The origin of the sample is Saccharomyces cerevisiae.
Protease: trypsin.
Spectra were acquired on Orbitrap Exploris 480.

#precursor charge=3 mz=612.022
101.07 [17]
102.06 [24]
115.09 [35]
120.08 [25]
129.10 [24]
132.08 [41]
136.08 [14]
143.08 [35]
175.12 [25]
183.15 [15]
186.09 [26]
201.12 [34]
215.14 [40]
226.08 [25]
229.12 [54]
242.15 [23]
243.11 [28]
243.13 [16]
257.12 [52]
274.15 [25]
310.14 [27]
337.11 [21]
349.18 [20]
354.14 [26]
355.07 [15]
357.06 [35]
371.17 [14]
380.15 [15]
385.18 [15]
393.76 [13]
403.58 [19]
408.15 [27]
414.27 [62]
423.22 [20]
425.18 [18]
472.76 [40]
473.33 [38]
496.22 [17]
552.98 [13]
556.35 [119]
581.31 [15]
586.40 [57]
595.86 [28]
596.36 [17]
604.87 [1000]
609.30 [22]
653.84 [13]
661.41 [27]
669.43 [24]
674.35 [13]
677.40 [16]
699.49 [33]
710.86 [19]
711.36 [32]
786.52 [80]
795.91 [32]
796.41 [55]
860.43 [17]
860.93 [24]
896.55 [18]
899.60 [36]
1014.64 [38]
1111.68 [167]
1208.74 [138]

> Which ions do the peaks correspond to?
175.12 -> y1 +R; 473.33 -> y4 +VKA; 586.40 -> y5 +I; 699.49 -> y6 +L; 786.52 -> y7 +S; 393.76 -> y7²⁺; 899.60 -> y8 +L; 1014.64 -> y9 +D; 1111.68 -> y10 +P; 556.35 -> y10²⁺; 1208.74 -> y11 +P; 604.87 -> y11²⁺; 661.41 -> y12²⁺ +L; 143.08 -> b2 +AA; 257.12 -> b3 +N; 385.18 -> b4 +Q; 595.86 -> y11-H2O²⁺; 596.36 -> y11-NH3²⁺; 425.18 -> b5-NH3; 496.22 -> b6-NH3; 609.30 -> b7-NH3; 115.09 -> a2; 186.09 -> internal-AN; 201.12 -> internal-LS; 229.12 -> internal-DL; 242.15 -> internal-GAL; 243.11 -> internal-NQ; 310.14 -> internal-PPD; 371.17 -> internal-ANQG; 423.22 -> internal-LPPD; 101.07 -> Q immonium

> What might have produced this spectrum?
AANQGALPPDLSLIVKAR (0.99)

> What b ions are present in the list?
b2, b3 and b4.

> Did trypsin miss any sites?
1, C-terminal to K16.